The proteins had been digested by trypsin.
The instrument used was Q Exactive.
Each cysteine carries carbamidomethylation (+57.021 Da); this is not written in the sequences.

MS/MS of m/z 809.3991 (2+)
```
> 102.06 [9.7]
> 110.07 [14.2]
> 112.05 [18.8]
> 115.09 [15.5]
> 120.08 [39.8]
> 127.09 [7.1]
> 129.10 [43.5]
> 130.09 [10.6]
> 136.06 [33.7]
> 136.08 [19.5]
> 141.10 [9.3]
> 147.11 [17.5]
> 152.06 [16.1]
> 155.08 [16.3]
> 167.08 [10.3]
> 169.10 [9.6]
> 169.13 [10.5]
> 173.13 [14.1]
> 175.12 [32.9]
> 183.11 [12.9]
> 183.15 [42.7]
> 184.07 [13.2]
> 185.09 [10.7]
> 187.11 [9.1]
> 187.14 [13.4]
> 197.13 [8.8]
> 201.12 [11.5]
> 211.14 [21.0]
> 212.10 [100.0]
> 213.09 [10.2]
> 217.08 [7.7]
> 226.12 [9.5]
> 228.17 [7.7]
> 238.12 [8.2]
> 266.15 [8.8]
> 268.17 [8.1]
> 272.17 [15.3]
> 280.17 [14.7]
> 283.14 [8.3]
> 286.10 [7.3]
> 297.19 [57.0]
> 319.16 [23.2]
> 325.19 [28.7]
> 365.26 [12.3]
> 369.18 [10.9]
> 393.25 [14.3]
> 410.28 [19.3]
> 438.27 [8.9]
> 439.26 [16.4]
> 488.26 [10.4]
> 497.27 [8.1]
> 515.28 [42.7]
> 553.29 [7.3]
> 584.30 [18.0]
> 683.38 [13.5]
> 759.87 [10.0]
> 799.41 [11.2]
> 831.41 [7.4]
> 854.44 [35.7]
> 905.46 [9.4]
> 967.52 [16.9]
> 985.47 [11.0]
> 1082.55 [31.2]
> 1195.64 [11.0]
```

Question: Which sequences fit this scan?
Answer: GGPLLDLGNVS(ph)PVGDK
Assignment confidence: 99%

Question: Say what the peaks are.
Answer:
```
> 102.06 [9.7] ?
> 110.07 [14.2] ?
> 112.05 [18.8] ?
> 115.09 [15.5] ?
> 120.08 [39.8] ?
> 127.09 [7.1] ?
> 129.10 [43.5] y(1)-H2O
> 130.09 [10.6] y(1)-NH3
> 136.06 [33.7] ?
> 136.08 [19.5] ?
> 141.10 [9.3] ?
> 147.11 [17.5] y(1)
> 152.06 [16.1] ?
> 155.08 [16.3] ?
> 167.08 [10.3] ?
> 169.10 [9.6] ?
> 169.13 [10.5] ?
> 173.13 [14.1] ?
> 175.12 [32.9] ?
> 183.11 [12.9] ?
> 183.15 [42.7] ?
> 184.07 [13.2] ?
> 185.09 [10.7] ?
> 187.11 [9.1] ?
> 187.14 [13.4] ?
> 197.13 [8.8] ?
> 201.12 [11.5] ?
> 211.14 [21.0] ?
> 212.10 [100.0] b(3)
> 213.09 [10.2] ?
> 217.08 [7.7] ?
> 226.12 [9.5] ?
> 228.17 [7.7] ?
> 238.12 [8.2] ?
> 266.15 [8.8] ?
> 268.17 [8.1] internal-GPL
> 272.17 [15.3] ?
> 280.17 [14.7] ?
> 283.14 [8.3] ?
> 286.10 [7.3] ?
> 297.19 [57.0] a(4)
> 319.16 [23.2] y(3)
> 325.19 [28.7] b(4)
> 365.26 [12.3] ?
> 369.18 [10.9] internal-PVGD
> 393.25 [14.3] ?
> 410.28 [19.3] a(5)
> 438.27 [8.9] b(5)
> 439.26 [16.4] internal-PLLD
> 488.26 [10.4] ?
> 497.27 [8.1] y(5)-H2O
> 515.28 [42.7] y(5)
> 553.29 [7.3] b(6)
> 584.30 [18.0] y(6)-H3PO4
> 683.38 [13.5] y(7)-H3PO4
> 759.87 [10.0] ?
> 799.41 [11.2] ?
> 831.41 [7.4] ?
> 854.44 [35.7] y(9)-H3PO4
> 905.46 [9.4] ?
> 967.52 [16.9] y(10)-H3PO4
> 985.47 [11.0] ?
> 1082.55 [31.2] y(11)-H3PO4
> 1195.64 [11.0] y(12)-H3PO4
```

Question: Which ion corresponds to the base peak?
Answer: The annotation at m/z 212.10 is b(3), which stands for the first 3 residues (GGP), charge 1+.

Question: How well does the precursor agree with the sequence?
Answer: Computed m/z 809.3978, giving +1.6 ppm error.

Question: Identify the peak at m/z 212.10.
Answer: m/z 212.10 is labelled b(3), which refers to the first 3 residues (GGP), charge 1+.